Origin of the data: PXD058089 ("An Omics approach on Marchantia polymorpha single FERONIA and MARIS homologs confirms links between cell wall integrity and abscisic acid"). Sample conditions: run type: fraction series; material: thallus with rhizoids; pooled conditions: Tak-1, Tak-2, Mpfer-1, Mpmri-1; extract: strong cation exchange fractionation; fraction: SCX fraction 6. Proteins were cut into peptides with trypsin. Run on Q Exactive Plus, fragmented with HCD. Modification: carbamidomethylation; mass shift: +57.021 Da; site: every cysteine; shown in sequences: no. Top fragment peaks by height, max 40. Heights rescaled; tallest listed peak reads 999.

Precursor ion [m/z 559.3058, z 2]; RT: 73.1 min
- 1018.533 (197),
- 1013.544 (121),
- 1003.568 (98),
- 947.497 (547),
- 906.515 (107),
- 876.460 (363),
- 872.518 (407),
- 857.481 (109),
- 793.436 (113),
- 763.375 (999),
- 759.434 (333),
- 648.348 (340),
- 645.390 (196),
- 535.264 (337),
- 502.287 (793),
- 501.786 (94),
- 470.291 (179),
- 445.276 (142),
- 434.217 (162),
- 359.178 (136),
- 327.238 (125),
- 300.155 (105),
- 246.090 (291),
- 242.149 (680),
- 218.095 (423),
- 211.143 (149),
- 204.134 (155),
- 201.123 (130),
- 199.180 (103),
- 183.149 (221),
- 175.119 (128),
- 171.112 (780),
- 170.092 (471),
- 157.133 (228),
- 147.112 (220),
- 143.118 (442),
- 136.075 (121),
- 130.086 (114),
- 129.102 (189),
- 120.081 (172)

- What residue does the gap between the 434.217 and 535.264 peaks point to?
  Subtraction gives 101.047, which matches the residue mass of threonine (T) (101.048).

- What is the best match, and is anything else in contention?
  {"VAAIDLTAMGR": "99%"}

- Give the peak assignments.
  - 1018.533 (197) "y10",
- 1013.544 (121) "unknown",
- 1003.568 (98) "unknown",
- 947.497 (547) "y9",
- 906.515 (107) "unknown",
- 876.460 (363) "y8",
- 872.518 (407) "unknown",
- 857.481 (109) "unknown",
- 793.436 (113) "unknown",
- 763.375 (999) "y7",
- 759.434 (333) "unknown",
- 648.348 (340) "y6",
- 645.390 (196) "unknown",
- 535.264 (337) "y5",
- 502.287 (793) "unknown",
- 501.786 (94) "unknown",
- 470.291 (179) "unknown",
- 445.276 (142) "unknown",
- 434.217 (162) "y4",
- 359.178 (136) "unknown",
- 327.238 (125) "unknown",
- 300.155 (105) "internal-AID",
- 246.090 (291) "unknown",
- 242.149 (680) "b3",
- 218.095 (423) "unknown",
- 211.143 (149) "unknown",
- 204.134 (155) "unknown",
- 201.123 (130) "unknown",
- 199.180 (103) "unknown",
- 183.149 (221) "unknown",
- 175.119 (128) "y1",
- 171.112 (780) "b2",
- 170.092 (471) "unknown",
- 157.133 (228) "unknown",
- 147.112 (220) "unknown",
- 143.118 (442) "a2",
- 136.075 (121) "unknown",
- 130.086 (114) "unknown",
- 129.102 (189) "unknown",
- 120.081 (172) "unknown"

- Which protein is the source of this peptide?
  AB hydrolase-1 domain-containing protein (AXG93_2528s1930, A0A176WRB1), residues 90 to 100; it is shared, with other genes numbering 1.

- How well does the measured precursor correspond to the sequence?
  The calculated m/z equals 559.3053; accordingly, the error equals +0.8 ppm.

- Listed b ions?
  b2 and b3.

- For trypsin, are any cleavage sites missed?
  None.